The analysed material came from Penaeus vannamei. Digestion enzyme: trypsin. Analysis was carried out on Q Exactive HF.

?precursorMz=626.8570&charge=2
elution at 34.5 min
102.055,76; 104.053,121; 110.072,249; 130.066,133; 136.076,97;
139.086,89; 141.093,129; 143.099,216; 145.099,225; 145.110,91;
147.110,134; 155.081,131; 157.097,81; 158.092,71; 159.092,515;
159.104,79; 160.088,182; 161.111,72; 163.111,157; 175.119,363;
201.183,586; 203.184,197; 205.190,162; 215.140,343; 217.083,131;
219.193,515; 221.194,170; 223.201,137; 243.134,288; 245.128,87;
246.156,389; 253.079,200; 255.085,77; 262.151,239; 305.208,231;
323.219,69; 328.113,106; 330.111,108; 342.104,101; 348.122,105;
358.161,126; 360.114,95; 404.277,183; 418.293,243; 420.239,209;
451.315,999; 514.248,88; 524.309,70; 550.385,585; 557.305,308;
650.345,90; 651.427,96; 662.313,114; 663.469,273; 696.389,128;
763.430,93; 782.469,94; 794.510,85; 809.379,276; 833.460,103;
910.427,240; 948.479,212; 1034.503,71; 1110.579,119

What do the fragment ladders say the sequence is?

At charge 2+, a precursor m/z of 626.8570 gives a neutral mass of 1251.699 Da.

y series, read from the C-terminus, starting from water plus a proton (19.018):
y1 451.315: +432.297 = K(+304.21)
y2 550.385: +99.070 = V
y3 663.469: +113.084 = L/I
y4 794.510: +131.041 = M
Last y ion to whole peptide (MH+): 458.20 = residues left unassigned

b series from the N-terminal end, starting value H+ (1.007):
b2 243.134: +242.127 = a gap that fits E + L/I (order open)
b3 358.161: +115.027 = D

Between the cleavages of b 358.161 and y 794.510, by the precursor mass: 101.04 = T

What the steps support is {242.127}DTMLVK[+304.2054]; they leave the rest open. I and L are not distinguished.

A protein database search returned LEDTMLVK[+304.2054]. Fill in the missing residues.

242.127 = LE (calculated 242.127)
The whole peptide comes to 1251.705 Da, against 1251.699 measured.

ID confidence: secure, 99%
Interpreted peaks:
immonium E 102.055
immonium M 104.053
a2 215.140
b2 243.134
int DTM-H2O 330.111
int DTM 348.122
b3 358.161
y1 451.315
y2 550.385
y3 663.469
y4 794.510